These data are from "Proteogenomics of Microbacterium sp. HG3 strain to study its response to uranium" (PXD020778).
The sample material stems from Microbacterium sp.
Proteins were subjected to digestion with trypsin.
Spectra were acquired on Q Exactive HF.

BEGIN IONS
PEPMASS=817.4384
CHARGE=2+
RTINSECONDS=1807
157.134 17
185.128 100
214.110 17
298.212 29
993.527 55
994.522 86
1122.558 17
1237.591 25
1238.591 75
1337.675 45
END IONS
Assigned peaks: y8 = 993.527; y9 = 1122.558; y10 = 1237.591; b2 = 185.128; b3 = 298.212; b9 = 994.522; a2 = 157.134
Possible sequences:
1) IAIVDEPQQSQHLR (fairly confident)
Modifications: none
Monoisotopic mass: 1632.8584 Da
Error: +2.4 ppm
Matched intensity: 70%
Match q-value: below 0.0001
Measured neutral mass: 1632.862 Da